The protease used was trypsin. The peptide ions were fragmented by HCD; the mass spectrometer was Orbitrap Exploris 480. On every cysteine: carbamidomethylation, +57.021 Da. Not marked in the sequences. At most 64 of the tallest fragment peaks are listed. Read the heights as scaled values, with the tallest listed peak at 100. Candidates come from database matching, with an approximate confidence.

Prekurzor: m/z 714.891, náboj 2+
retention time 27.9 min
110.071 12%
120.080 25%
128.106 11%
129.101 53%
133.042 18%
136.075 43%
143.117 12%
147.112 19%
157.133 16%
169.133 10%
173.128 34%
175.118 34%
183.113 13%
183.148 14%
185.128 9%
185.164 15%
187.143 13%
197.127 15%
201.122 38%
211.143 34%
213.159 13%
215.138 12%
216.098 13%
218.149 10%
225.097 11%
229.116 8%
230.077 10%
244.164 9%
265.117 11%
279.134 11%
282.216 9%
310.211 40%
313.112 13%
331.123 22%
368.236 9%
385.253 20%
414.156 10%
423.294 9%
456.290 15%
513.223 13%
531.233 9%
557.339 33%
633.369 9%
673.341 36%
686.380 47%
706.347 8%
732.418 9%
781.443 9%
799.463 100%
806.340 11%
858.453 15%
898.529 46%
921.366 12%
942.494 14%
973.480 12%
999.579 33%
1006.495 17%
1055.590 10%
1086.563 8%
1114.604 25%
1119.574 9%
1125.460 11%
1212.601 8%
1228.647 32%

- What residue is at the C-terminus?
  R = arginine.

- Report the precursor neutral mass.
  Taking the proton mass 1.00728 off the m/z and then multiplying by 2 gives 1427.767 Da.

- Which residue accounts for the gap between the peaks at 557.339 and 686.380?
  The residue mass of glutamate (E) is 129.043, which matches the gap of 129.041.

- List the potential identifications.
  VTNDTVLETAPIR
P(correct): 99%
Other possibilities: none found

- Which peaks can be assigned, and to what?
  173.128: a2, 175.118: y1, 183.113: b2-H2O, 183.148: int. PI-CO, 185.164: int. VL-CO, 201.122: b2, 211.143: int. PI, 213.159: int. VL, 216.098: int. TN, 230.077: int. ND, 313.112: int. TND-H2O, 331.123: int. TND, 385.253: y3, 456.290: y4, 513.223: b5-H2O, 531.233: b5, 557.339: y5, 686.380: y6, 799.463: y7, 898.529: y8, 973.480: b9, 999.579: y9, 1114.604: y10, 1228.647: y11

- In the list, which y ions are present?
  y1, y3, y4, y5, y6, y7, y8, y9, y10 and y11.

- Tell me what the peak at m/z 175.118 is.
  What appears at m/z 175.118 is y1, namely the last residue (R), charge 1+.

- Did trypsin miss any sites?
  None present.

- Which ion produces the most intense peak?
  Assignment for m/z 799.463: y7, i.e. the last 7 residues (LETAPIR), charge 1+.